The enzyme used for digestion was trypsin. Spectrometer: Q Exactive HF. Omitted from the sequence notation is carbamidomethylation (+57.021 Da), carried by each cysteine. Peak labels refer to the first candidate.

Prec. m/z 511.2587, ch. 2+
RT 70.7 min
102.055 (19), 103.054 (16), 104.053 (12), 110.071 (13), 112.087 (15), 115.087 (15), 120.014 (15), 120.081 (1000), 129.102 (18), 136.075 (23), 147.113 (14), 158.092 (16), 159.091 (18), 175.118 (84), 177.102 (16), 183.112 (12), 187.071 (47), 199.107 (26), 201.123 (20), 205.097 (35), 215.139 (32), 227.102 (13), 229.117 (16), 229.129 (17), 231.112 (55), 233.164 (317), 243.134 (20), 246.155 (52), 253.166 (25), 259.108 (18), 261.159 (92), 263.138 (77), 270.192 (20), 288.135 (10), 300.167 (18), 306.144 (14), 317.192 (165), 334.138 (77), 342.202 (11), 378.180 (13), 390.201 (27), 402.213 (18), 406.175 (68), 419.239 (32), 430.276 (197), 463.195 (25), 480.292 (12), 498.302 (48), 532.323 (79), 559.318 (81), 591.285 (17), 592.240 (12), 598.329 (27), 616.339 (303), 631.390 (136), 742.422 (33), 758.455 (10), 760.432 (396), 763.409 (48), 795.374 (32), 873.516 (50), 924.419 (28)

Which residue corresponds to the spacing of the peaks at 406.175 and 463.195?
Gap of 57.020 observed, consistent with residue mass 57.021 for glycine (G).

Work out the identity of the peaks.
m/z 175.118: y1 +R
m/z 246.155: y2 +A
m/z 317.192: y3 +A
m/z 430.276: y4 +I
m/z 559.318: y5 +E
m/z 616.339: y6 +G
m/z 763.409: y7 +F
m/z 259.108: b2 +[-17.0265]-QF
m/z 406.175: b3 +F
m/z 463.195: b4 +G
m/z 592.240: b5 +E
m/z 158.092: y1-17
m/z 229.129: y2-17
m/z 300.167: y3-17
m/z 598.329: y6-18
m/z 231.112: a2
m/z 378.180: a3
m/z 177.102: internal-FG-28
m/z 187.071: internal-GE
m/z 205.097: internal-FG
m/z 215.139: internal-EI-28
m/z 243.134: internal-EI
m/z 334.138: internal-FGE
m/z 102.055: E immonium
m/z 112.087: R-17 immonium
m/z 120.081: F immonium

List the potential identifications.
[-17.0265]-QFFGEIAAR, 0.99

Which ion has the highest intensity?
m/z 120.081 = F immonium; the immonium ion of phenylalanine.

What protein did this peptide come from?
Beta-hexosaminidase (LOC116287940, A0A6P8HD84, Actinia tenebrosa), residues 322 to 330.

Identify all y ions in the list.
y1, y2, y3, y4, y5, y6 and y7.

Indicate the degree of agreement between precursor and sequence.
Referenced to the computed m/z of 511.2587, the error is 0.0 ppm.